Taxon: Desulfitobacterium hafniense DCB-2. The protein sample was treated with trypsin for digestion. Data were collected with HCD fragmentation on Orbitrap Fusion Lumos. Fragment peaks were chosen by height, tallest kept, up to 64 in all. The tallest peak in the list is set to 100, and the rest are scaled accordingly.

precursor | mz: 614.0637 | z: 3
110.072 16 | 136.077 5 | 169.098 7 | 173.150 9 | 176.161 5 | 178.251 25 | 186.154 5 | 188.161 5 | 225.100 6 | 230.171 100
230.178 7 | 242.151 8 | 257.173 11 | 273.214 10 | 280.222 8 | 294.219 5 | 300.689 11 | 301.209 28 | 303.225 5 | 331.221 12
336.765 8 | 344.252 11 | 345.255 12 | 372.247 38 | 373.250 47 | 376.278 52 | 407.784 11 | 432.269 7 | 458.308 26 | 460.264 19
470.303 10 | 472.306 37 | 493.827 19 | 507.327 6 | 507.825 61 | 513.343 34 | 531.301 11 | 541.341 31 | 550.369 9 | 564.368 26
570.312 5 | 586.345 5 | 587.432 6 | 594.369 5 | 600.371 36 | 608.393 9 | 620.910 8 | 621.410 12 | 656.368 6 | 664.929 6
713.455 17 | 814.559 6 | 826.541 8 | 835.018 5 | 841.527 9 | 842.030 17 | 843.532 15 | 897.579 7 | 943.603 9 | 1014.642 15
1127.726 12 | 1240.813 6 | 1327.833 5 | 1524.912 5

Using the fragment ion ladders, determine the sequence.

In neutral form, the 3+ precursor at m/z 614.0637 has a mass of 1839.169 Da.

The y ladder begins at 19.018 (water plus a proton) and is read from the C-terminus:
y1 376.278: +357.260 = K(+229.16)
y2 513.343: +137.065 = H
y3 600.371: +87.028 = S
y4 713.455: +113.084 = L/I
y5 826.541: +113.086 = L/I
y6 897.579: +71.038 = A
From the final y ion to the whole peptide (MH+): 942.60 = unidentified residues

b series read N-terminus first; origin at a proton (1.007):
b1 587.432: +586.425 = K(+229.16) with the terminal +229.16
b3 814.559: +227.127 = maybe A + R, or L/I + N, or Q + V; order not shown
b4 943.603: +129.044 = E
b5 1014.642: +71.039 = A
b6 1127.726: +113.084 = L/I
b7 1240.813: +113.087 = L/I
b8 1327.833: +87.020 = S
From the final b ion to the full peptide (MH+, water subtracted): 494.33 = maybe H + K(+229.16); order not shown

These steps get as far as [TMT6plex]-K[TMT6plex][227.127 Da]EALLSHK[TMT6plex], leaving the gaps open. Any L could be I.

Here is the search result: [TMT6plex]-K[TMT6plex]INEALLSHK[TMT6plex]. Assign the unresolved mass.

- IN: calculated 227.127, observed 227.127
Calculated mass 1839.155 Da; observed 1839.169 Da.

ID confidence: 99%
Peak identities: cleaved tag at 230.171 | b5++ at 507.825 | y1 at 376.278 | b4++ at 472.306 | y3 at 600.371 | y2 at 513.343 | b6++ at 564.368 | y4 at 713.455 | immonium H at 110.072 | b5 at 1014.642 | b6 at 1127.726 | y2++ at 257.173 | b3++ at 407.784 | y3++ at 300.689 | prec-NH3+++ at 608.393 | b4 at 943.603 | y5 at 826.541 | b7++ at 620.910 | y6 at 897.579 | int(SH) at 225.100 | b7 at 1240.813 | b1 at 587.432 | b3 at 814.559 | b1++ at 294.219 | b8 at 1327.833